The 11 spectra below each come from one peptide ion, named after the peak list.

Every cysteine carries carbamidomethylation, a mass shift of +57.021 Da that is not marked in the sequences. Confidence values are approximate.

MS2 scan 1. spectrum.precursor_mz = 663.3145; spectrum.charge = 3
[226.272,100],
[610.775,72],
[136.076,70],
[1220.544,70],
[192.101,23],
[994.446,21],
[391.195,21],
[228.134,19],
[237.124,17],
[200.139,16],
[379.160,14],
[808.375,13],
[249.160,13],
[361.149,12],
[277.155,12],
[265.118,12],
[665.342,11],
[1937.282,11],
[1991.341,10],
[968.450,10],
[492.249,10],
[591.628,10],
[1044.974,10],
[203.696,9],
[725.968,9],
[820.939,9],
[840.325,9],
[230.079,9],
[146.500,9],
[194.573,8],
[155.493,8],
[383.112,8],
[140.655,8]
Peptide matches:
1) YTNIYIPEGEGEKDMTK, 0.90
Interpreted peaks: y9 = 994.446; y11 = 1220.544; y11(2+) = 610.775; b2 = 265.118; b3 = 379.160; b4 = 492.249; b3-H2O = 361.149; a2 = 237.124; internal NI-CO = 200.139; internal NI = 228.134; internal IY-CO = 249.160; internal IY = 277.155; internal NIY = 391.195; imm. Y = 136.076

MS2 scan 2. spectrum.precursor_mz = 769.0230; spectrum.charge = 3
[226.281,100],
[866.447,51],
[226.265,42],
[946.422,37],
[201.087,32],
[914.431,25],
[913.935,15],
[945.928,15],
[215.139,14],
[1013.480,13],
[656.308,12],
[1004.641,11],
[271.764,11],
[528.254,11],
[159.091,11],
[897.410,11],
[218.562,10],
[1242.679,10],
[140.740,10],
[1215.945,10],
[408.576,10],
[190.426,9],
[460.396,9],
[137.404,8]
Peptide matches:
1) EALTPGYGTESWM(ox)PLQSEHR, 0.90
Interpreted peaks: y4 = 528.254; y5 = 656.308; y7 = 866.447; y8 = 1013.480; y15(2+) = 897.410; y16(2+) = 945.928; b2 = 201.087; imm. W = 159.091

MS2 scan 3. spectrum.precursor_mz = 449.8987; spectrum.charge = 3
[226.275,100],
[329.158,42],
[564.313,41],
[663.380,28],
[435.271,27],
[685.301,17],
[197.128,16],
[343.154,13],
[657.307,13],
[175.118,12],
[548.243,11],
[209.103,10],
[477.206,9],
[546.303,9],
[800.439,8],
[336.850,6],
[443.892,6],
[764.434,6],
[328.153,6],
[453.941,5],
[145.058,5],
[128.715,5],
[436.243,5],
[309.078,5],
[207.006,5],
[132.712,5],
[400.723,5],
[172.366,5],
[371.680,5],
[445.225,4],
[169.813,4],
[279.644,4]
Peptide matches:
1) (pyro)-QLDHAHVEFLR, 0.99
Interpreted peaks: y1 = 175.118; y3 = 435.271; y4 = 564.313; y5 = 663.380; y6 = 800.439; y6(2+) = 400.723; y7(2+) = 436.243; y8(3+) = 336.850; b4 = 477.206; b5 = 548.243; b6 = 685.301; b6(2+) = 343.154; y4-H2O = 546.303; a2 = 197.128; a6 = 657.307; prec-H2O(3+) = 443.892; internal HA = 209.103

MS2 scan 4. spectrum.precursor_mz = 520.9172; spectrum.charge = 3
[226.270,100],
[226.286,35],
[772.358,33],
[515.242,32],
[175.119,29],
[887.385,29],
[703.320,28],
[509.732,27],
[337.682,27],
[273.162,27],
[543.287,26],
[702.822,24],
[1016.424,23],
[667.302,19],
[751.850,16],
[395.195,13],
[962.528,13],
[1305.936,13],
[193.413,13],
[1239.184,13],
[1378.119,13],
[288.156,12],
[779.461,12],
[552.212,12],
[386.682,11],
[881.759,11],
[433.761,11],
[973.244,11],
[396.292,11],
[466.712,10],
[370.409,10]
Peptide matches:
1) RALSDNDDEVRDR, 0.99
Interpreted peaks: y1 = 175.119; y4(2+) = 273.162; y5(2+) = 337.682; y6(2+) = 395.195; y8(2+) = 509.732; y11(2+) = 667.302; y12(2+) = 702.822; b5 = 543.287; b7 = 772.358; b7(2+) = 386.682; b8 = 887.385; b9 = 1016.424; prec-NH3(3+) = 515.242; y12(2+)+i = 703.320

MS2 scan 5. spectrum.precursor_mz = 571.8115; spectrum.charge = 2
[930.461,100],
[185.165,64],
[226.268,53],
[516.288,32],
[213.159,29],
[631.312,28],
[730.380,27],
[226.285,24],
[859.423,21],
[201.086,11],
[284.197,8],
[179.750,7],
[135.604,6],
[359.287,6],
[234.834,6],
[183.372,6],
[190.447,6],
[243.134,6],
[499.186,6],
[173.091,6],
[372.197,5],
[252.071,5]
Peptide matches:
1) LVAEVDGAAAAR, 0.90
Interpreted peaks: y6 = 516.288; y7 = 631.312; y8 = 730.380; y9 = 859.423; y10 = 930.461; b2 = 213.159; b3 = 284.197; a2 = 185.165; internal AE-CO = 173.091; internal AE = 201.086

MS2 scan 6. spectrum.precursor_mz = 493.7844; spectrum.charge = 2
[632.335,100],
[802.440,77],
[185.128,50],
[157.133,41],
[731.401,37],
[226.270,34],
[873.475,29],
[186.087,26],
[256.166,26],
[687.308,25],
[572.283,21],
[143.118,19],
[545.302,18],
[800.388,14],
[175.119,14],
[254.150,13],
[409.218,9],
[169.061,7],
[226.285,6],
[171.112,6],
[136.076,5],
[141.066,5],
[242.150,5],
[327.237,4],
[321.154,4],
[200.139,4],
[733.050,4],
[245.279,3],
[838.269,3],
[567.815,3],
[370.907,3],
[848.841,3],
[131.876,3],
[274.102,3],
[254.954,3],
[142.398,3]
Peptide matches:
1) LAAVSGELAR, 0.99
Interpreted peaks: y1 = 175.119; y5 = 545.302; y6 = 632.335; y7 = 731.401; y8 = 802.440; y9 = 873.475; b2 = 185.128; b3 = 256.166; a2 = 157.133; internal AV-CO = 143.118; internal AV = 171.112; internal AAV = 242.150; internal SGE = 274.102

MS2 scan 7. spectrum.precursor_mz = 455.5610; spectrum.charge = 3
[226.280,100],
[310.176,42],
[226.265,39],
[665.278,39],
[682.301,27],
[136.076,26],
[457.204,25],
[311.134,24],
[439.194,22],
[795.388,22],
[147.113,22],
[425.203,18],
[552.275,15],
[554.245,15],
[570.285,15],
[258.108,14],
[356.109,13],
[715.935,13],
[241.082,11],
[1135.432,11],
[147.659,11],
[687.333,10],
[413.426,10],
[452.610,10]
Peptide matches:
1) QAQELLQEDYK, 0.99
Interpreted peaks: y1 = 147.113; y2 = 310.176; y3 = 425.203; y4 = 554.245; y5 = 682.301; y6 = 795.388; b4 = 457.204; b5 = 570.285; y5-NH3 = 665.278; b3-NH3 = 311.134; b4-H2O = 439.194; b5-H2O = 552.275; internal QE = 258.108; imm. Y = 136.076

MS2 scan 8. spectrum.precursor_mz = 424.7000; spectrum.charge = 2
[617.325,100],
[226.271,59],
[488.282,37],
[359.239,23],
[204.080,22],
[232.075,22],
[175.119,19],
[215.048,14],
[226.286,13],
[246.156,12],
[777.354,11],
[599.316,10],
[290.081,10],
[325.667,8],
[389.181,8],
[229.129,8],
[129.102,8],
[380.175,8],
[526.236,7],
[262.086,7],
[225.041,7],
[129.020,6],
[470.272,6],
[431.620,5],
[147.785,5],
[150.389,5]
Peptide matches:
1) ACEEIAR, 0.99
Interpreted peaks: y1 = 175.119; y2 = 246.156; y3 = 359.239; y4 = 488.282; y5 = 617.325; y6 = 777.354; y6(2+) = 389.181; b2 = 232.075; y2-NH3 = 229.129; y4-H2O = 470.272; y5-H2O = 599.316; y6-H2O(2+) = 380.175; a2 = 204.080; internal CE-CO = 262.086; internal CE = 290.081

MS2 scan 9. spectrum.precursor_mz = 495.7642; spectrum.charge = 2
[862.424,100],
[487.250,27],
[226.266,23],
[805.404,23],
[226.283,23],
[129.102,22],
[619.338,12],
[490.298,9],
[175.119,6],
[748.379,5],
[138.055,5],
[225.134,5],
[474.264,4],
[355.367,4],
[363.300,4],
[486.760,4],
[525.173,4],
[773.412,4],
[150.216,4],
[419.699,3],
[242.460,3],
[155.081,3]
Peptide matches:
1) KGGEETLTR, 0.99
Interpreted peaks: y1 = 175.119; y4 = 490.298; y5 = 619.338; y6 = 748.379; y7 = 805.404; y8 = 862.424; b3-H2O = 225.134; prec-H2O(2+) = 486.760; prec-NH3(2+) = 487.250

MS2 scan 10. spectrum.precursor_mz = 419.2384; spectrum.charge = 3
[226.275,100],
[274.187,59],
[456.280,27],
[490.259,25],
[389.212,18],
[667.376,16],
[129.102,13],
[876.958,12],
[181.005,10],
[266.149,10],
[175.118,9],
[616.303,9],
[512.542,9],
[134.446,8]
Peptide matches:
1) KLDVPNVTDVR, 0.99
Interpreted peaks: y1 = 175.118; y2 = 274.187; y3 = 389.212; y4 = 490.259; b4 = 456.280; b6 = 667.376

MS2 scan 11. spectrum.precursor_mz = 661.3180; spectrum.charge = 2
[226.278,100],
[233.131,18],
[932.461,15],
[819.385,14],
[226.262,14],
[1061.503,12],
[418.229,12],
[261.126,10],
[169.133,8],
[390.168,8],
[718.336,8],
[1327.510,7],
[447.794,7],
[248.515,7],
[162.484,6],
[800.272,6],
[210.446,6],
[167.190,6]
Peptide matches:
1) M(ox)LELTEGNPSSK, 0.90
Interpreted peaks: y4 = 418.229; y7 = 718.336; y8 = 819.385; y9 = 932.461; y10 = 1061.503; b2 = 261.126; b3 = 390.168; a2 = 233.131

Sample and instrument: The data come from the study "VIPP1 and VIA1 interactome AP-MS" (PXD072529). The study's record names Synechocystis sp. PCC 6803 and Chlamydomonas reinhardtii. Experimental condition: extract: co-immunoprecipitation eluate, in-gel trypsin digest. Digestion: trypsin. The data were collected using HCD fragmentation.